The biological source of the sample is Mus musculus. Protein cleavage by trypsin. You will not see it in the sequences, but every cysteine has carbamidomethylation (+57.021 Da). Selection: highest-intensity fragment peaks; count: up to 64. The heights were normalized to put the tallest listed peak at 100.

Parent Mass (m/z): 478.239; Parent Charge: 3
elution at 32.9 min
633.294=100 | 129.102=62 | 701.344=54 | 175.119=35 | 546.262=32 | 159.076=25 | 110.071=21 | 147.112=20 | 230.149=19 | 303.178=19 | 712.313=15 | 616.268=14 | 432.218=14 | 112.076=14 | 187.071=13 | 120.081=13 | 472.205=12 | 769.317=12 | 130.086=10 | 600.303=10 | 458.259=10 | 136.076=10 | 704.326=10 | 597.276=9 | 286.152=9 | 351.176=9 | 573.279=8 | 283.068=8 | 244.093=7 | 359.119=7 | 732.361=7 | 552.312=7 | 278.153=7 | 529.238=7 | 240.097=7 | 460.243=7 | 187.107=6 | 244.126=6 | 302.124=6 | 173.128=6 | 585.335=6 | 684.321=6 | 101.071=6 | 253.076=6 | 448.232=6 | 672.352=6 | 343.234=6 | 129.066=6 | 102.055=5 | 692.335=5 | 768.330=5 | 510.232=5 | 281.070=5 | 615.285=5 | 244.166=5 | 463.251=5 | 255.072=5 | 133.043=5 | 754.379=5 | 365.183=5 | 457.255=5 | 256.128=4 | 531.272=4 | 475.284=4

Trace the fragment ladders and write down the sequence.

The neutral mass is 1431.695 Da for the 3+ precursor at m/z 478.239.

y ions: C-terminus first, starting mass water plus a proton (19.018):
y1 175.119: +156.101 = R
y2 303.178: +128.059 = Q
y3 432.218: +129.040 = E
y4 546.262: +114.044 = N
y5 633.294: +87.032 = S
y6 732.361: +99.067 = V
Final y -> MH+: 700.34 = an open gap

b series, reading in from the N-terminus, initial value a proton (1.007):
b2 230.149: +229.142 = possibly K + T (order not shown)
b3 343.234: +113.085 = L/I
b4 458.259: +115.025 = D
b6 701.344: +243.085 = possibly D + Q, or E + N, or G + W (order not shown)

These steps get as far as [gap 229.142]LD[gap 243.085]VSNEQR, leaving the gaps open. L is written for L/I.

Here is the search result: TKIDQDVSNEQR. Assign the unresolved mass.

Gap 229.142 -> TK (229.143)
Gap 243.085 -> QD (243.086)
Total: 1431.695 Da calculated, 1431.695 Da from the precursor.

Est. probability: 99%
Matched peaks:
175.119: y(1) +R
303.178: y(2) +Q
432.218: y(3) +E
546.262: y(4) +N
633.294: y(5) +S
732.361: y(6) +V
230.149: b(2) +TK
343.234: b(3) +I
458.259: b(4) +D
701.344: b(6) +QD
351.176: b(6)++
286.152: y(2)-NH3
529.238: y(4)-NH3
615.285: y(5)-H2O
616.268: y(5)-NH3
684.321: b(6)-NH3
187.107: int(VS)
244.093: int(DQ)
359.119: int(DQD)
472.205: int(IDQD)
101.071: imm Q
102.055: imm E